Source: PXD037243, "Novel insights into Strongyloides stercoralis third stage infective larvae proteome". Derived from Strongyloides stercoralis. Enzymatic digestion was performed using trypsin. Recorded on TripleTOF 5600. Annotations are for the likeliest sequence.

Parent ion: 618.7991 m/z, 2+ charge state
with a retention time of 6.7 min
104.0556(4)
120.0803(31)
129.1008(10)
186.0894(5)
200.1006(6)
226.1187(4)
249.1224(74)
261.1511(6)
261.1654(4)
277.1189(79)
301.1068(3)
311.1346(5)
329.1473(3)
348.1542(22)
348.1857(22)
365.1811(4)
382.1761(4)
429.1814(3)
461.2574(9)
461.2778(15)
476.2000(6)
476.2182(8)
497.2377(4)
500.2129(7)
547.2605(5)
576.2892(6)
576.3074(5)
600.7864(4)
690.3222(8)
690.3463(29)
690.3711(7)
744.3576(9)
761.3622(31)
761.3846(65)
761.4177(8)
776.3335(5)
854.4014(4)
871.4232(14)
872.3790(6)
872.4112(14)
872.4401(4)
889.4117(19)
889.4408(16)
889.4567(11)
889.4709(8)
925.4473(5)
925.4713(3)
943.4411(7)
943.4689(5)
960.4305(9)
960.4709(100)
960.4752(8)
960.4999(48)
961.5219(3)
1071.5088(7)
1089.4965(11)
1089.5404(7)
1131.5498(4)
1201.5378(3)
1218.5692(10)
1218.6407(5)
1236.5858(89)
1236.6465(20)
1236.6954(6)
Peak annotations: imm. F (120.0803), internal AN (186.0894), a2 (249.1224), y2 (261.1511), b2 (277.1189), internal EAQ-H2O (311.1346), internal EAQ (329.1473), b3 (348.1542), y3 (348.1857), y4 (461.2778), b4 (476.2182), b5 (547.2605), y5 (576.3074), y6 (690.3463), y7-NH3 (744.3576), y7 (761.3846), b7 (776.3335), y8-H2O (871.4232), b8-NH3 (872.3790), y8-NH3 (872.4112), b8 (889.4117), y8 (889.4408), y9-NH3 (943.4411), y9 (960.4752), y10-H2O (1071.5088), y10 (1089.4965), p (1236.5858)
Candidates, best first: {"FEAQANDLSNK": "very strong"}
Mods: none
Monoisotopic mass: 1235.5782 Da
Mass error: +4.4 ppm
Matched intensity: 60%
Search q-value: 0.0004
Neutral mass: 1235.584 Da
Order not shown by the fragments: N10-K11